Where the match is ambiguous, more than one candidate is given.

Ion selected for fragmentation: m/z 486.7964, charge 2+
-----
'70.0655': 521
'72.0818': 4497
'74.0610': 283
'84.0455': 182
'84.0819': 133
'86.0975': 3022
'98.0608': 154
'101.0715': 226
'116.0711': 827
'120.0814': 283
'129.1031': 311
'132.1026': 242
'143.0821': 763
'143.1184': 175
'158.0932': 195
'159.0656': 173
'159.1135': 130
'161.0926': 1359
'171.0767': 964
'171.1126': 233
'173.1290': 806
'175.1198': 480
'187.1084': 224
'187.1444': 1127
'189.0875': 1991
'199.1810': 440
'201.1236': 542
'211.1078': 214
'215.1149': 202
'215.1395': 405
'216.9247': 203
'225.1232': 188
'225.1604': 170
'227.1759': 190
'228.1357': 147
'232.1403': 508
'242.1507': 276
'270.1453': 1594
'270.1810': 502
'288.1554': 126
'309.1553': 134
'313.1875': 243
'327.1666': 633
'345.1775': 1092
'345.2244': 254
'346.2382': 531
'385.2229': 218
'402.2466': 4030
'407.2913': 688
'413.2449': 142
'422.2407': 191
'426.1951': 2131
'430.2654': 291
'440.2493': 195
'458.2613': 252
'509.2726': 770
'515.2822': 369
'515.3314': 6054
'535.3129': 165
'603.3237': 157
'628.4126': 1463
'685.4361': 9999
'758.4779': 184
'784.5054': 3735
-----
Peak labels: 175.1198: y1, 232.1403: y2, 345.2244: y3, 402.2466: y4, 515.3314: y5, 628.4126: y6, 685.4361: y7, 784.5054: y8, 189.0875: b2, 288.1554: b3, 345.1775: b4, 458.2613: b5, 158.0932: y1-NH3, 215.1149: y2-NH3, 385.2229: y4-NH3, 171.0767: b2-H2O, 270.1453: b3-H2O, 327.1666: b4-H2O, 440.2493: b5-H2O, 161.0926: a2, 430.2654: a5, 143.1184: internal-GI-CO, 171.1126: internal-GI, 173.1290: internal-TV-CO, 199.1810: internal-II-CO, 201.1236: internal-TV, 227.1759: internal-II, 228.1357: internal-GLG, 270.1810: internal-VGI, 72.0818: imm(V), 74.0610: imm(T), 86.0975: imm(L/I)
Proposed sequence: STVGIIGLGR [secure, 99%]
Modifications: none; Formula: C42H77N13O13; Share of listed intensity explained: 79%; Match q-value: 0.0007; Protein: Glyoxylate reductase/hydroxypyruvate reductase (GRHPR, Q9UBQ7); Protein positions: 154-163; Protein's organism: Homo sapiens; Observed mass: 971.578 Da; Residues whose order the peaks leave open: S1-T2

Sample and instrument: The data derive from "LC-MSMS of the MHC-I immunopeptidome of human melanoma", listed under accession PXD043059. Species of origin: Homo sapiens. Sample details: extract: MHC class I immunoprecipitated peptides. Undigested sample; no protease applied. Spectra from orbitrap.